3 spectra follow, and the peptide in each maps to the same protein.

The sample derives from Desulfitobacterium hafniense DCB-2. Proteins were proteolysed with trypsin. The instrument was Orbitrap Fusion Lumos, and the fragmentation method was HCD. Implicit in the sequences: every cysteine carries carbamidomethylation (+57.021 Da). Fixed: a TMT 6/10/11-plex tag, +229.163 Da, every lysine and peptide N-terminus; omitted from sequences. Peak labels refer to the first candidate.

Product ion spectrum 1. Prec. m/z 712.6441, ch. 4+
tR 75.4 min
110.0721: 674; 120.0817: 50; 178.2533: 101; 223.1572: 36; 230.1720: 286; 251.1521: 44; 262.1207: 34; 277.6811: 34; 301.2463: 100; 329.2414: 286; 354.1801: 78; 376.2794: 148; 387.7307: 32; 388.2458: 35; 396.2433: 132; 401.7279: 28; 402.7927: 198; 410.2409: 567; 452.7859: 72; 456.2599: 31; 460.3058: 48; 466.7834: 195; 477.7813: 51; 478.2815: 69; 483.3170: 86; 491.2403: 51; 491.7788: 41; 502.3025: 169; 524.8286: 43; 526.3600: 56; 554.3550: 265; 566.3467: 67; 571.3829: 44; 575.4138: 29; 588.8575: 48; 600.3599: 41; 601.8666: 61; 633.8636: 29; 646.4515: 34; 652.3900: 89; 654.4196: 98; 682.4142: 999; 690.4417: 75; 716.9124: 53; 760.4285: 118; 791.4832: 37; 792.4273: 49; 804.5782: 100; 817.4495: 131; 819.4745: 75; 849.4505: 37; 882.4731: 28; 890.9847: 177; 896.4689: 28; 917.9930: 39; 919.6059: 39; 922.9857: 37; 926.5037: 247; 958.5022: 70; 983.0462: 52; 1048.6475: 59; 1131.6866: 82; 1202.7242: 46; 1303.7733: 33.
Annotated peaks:
ion	m/z
y1 +K	376.2794
y3 +AK	804.5782
y3++	402.7927
y4 +D	919.6059
y4++	460.3058
y5 +E	1048.6475
y5++	524.8286
y7++ +AM[+15.9949]	633.8636
y10++ +SET	792.4273
y11++ +N	849.4505
y12++ +F	922.9857
y13++ +A	958.5022
b1 +V	329.2414
b3 +PG	483.3170
b4 +A	554.3550
b5 +Q	682.4142
b6 +H	819.4745
b6++	410.2409
b7++ +L	466.7834
b8++ +A	502.3025
y6-CH4SO	1131.6866
y7-CH4SO	1202.7242
y7-CH4SO++	601.8666
y8-CH4SO	1303.7733
y10-CH4SO++	760.4285
y11-CH4SO++	817.4495
y12-CH4SO++	890.9847
y13-CH4SO++	926.5037
b6-NH3++	401.7279
a1	301.2463
a4	526.3600
a5	654.4196
a6	791.4832
int. HL-CO	223.1572
int. HL	251.1521
int. FN	262.1207
int. PGAQ	354.1801
int. PGAQH	491.2403
imm H	110.0721
imm F	120.0817
intact tag	230.1720
Leading candidate: VPGAQHLAFNSETAM[+15.9949]EDAKK
Estimated probability: 99%

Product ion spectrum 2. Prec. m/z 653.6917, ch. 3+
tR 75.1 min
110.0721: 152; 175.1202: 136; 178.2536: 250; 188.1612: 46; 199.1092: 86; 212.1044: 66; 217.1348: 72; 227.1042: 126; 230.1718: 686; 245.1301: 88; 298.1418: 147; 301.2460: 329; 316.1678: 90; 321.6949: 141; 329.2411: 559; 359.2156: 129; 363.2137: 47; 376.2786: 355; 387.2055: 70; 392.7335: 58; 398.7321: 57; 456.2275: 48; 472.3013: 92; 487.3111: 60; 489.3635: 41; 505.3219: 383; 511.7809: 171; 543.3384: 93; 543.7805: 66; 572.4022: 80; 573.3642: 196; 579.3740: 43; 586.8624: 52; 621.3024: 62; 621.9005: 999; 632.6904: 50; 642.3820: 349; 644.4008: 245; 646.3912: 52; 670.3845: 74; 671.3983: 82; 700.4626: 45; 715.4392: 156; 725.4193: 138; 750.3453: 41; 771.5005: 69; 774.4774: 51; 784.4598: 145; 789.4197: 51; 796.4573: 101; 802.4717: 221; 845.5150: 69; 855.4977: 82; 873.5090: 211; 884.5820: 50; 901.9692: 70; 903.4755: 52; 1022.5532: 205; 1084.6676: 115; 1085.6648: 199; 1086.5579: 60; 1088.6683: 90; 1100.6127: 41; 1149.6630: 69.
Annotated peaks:
ion	m/z
y1 +K	376.2786
y2 +E	505.3219
y3 +H	642.3820
y3++	321.6949
y4 +M[+15.9949]	789.4197
y7 +PEA	1086.5579
y7++	543.7805
b1 +V	329.2411
b3 +PF	573.3642
b4 +A	644.4008
b5 +A	715.4392
b6 +S	802.4717
b7 +A	873.5090
y2-H2O	487.3111
y4-CH4SO	725.4193
y5-CH4SO	796.4573
y7-CH4SO	1022.5532
y7-CH4SO++	511.7809
b6-H2O	784.4598
b7-H2O	855.4977
a1	301.2460
a6	774.4774
a7	845.5150
int. PE-CO	199.1092
int. PF-CO	217.1348
int. PE	227.1042
int. PF	245.1301
int. APE	298.1418
int. PFA	316.1678
int. PFAA	387.2055
imm H	110.0721
intact tag	230.1718
Leading candidate: VPFAASAPEAM[+15.9949]HEK
Estimated probability: 99%

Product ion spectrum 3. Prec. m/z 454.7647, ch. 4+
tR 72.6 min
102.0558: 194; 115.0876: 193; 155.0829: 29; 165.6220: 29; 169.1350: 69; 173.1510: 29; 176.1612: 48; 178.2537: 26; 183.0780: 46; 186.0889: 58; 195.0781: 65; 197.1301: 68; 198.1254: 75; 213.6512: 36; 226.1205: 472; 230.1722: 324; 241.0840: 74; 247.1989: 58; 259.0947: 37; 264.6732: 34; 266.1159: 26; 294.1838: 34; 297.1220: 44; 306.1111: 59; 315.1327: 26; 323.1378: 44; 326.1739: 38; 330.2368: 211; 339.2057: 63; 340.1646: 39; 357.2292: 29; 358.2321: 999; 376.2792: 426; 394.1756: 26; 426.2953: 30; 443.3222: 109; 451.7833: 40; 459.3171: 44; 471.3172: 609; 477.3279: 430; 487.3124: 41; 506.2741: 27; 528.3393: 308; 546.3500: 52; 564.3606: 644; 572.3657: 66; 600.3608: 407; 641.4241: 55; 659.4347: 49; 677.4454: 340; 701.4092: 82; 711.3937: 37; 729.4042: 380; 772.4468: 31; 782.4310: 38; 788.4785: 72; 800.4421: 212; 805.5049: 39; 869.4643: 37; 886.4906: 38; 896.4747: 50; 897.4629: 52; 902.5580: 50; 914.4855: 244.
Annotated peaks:
ion	m/z
y1 +K	376.2792
y2 +T	477.3279
y3 +S	564.3606
y4 +L	677.4454
y5 +Q	805.5049
y6 +P	902.5580
y6++	451.7833
b1 +Q	358.2321
b2 +L	471.3172
b3 +E	600.3608
b4 +E	729.4042
b5 +A	800.4421
b6 +N	914.4855
y2-H2O	459.3171
y3-H2O	546.3500
y4-H2O	659.4347
y5-NH3	788.4785
b4-H2O	711.3937
b5-H2O	782.4310
b6-H2O	896.4747
b6-NH3	897.4629
a1	330.2368
a2	443.3222
a3	572.3657
a4	701.4092
a5	772.4468
a6	886.4906
int. AN	186.0889
int. PQ-CO	198.1254
int. PQ	226.1205
int. EE-H2O	241.0840
int. EE	259.0947
int. EAN-H2O	297.1220
int. EAN	315.1327
int. PQL	339.2057
int. NPQ	340.1646
imm E	102.0558
intact tag	230.1722
Leading candidate: QLEEANPQLSTK
Estimated probability: 99%

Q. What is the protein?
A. Carbon monoxide dehydrogenase (Dhaf_2798, B8FXA3).

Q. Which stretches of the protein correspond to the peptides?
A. VPGAQHLAFNSETAMEDAKK (379-398), QLEEANPQLSTK (527-538), VPFAASAPEAMHEK (572-585).

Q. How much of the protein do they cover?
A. Coverage by residue: 46 of 672 (7%).